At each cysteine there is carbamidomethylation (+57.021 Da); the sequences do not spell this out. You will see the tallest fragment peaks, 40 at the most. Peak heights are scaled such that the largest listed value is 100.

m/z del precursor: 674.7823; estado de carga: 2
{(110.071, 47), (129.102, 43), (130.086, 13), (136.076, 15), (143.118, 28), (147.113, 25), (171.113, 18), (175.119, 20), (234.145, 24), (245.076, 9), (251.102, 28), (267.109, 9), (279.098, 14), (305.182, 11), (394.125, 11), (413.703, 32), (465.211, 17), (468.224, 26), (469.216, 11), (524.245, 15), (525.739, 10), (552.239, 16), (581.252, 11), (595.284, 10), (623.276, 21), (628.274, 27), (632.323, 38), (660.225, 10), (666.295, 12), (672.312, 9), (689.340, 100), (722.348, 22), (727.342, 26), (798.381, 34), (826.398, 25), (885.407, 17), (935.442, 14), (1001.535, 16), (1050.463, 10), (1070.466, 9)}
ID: DYDEHGPSICR
Est. probability: 99%
Error: -1.0 ppm
Matched intensity: 45%
Backbone bonds with an ion: 6 of 10
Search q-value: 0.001
Source protein: Actin-related protein 3 (DPMN_061012, A0A9D4C722)
Position in protein: 399-409
Specificity: one end was not made by the enzyme
Residues the ladder does not order: D1-Y2, P7-C10
Labelled peaks:
- y6, 689.34
- imm(H), 110.07
- y5, 632.32
- y7^2, 413.70
- a2, 251.10
- y7, 826.40
- y1, 175.12
- imm(Y), 136.08
- b2, 279.10
- y8-H2O^2, 469.22
- b3, 394.13
- b5, 660.23
- y6-NH3, 672.31
- y9, 1070.47
- internal EH, 267.11
- internal DE, 245.08

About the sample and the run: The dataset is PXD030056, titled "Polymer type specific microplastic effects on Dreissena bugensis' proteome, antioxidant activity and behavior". Organism: Dreissena rostriformis bugensis. The sample: material: digestive gland. enzyme=trypsin. The mass spectrometer used for acquisition was Q Exactive HF-X.